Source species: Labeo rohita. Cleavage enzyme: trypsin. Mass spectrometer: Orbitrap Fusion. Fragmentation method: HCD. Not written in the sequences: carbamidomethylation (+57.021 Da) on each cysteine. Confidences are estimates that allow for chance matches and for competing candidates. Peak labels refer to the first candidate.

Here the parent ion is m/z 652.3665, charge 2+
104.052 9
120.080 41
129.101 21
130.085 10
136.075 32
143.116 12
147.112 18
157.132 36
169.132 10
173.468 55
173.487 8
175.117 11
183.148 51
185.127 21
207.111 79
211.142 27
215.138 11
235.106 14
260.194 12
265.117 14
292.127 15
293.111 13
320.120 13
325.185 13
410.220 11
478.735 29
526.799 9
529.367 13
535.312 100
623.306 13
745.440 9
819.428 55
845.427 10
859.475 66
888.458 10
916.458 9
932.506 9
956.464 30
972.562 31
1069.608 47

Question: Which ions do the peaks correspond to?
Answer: 147.112: y1; 260.194: y2; 529.367: y5; 745.440: y7; 859.475: y8; 972.562: y9; 1069.608: y10; 535.312: y10++; 235.106: b2; 129.101: y1-H2O; 130.085: y1-NH3; 526.799: y10-NH3++; 207.111: a2; 183.148: internal PL-CO; 211.142: internal PL; 325.185: internal PLN; 120.080: imm(F)

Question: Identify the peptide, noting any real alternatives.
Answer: SFPLNTDLGVLK
Confidence: very high
Next best: -

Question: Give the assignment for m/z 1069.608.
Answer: The annotation at m/z 1069.608 is y10, which stands for the last 10 residues (PLNTDLGVLK), charge 1+.

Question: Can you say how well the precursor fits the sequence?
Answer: The error is +0.1 ppm, given a calculated m/z of 652.3665.

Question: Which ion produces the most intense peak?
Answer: Ion: y10++. m/z: 535.312. Corresponds to the last 10 residues (PLNTDLGVLK), charge 2+.